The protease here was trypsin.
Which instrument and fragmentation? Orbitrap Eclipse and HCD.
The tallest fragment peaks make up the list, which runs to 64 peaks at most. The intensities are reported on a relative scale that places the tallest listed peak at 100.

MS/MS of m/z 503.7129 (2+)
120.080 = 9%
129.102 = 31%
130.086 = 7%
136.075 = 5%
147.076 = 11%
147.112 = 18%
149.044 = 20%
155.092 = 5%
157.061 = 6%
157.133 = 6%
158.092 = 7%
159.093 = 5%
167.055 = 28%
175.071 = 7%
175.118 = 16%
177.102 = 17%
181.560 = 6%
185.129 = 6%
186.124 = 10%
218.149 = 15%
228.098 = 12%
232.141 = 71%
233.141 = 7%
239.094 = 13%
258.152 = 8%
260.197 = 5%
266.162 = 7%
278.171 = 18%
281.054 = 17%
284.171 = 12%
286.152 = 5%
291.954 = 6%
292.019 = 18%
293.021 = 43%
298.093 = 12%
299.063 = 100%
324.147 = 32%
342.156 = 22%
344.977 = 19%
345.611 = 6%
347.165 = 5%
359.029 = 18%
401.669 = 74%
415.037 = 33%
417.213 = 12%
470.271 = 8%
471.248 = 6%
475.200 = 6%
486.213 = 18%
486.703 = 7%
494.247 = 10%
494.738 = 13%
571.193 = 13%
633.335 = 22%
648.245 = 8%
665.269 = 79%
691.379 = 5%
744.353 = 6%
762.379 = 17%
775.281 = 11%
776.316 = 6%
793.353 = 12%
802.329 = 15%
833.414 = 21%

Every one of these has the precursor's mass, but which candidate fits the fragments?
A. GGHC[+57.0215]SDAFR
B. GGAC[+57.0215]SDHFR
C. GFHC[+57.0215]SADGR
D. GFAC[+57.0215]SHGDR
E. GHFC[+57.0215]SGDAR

GFHC[+57.0215]SADGR (C). Matched ions (b and y): 2 for A, 2 for B, 9 for C, 5 for D and 4 for E.

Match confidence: 99%
Ions assigned:
120.080,F immonium
158.092,y1-NH3+
175.118,y1+
177.102,a2+
232.141,y2+
233.141,y2+ isotope
324.147,b3-H2O+
342.156,b3+
347.165,y3+
401.669,y7++
475.200,y8++
648.245,y6-NH3+
665.269,y6+
775.281,b7+
802.329,y7+
Another precursor seems to contribute: SSAEYSVHK, 2+, precursor 504.24. Ions: y1+ 147.112, b2+ 175.071, y2+ 284.171, y4+ 470.271, y5+ 633.335, y6+ 762.379, y7+ 833.414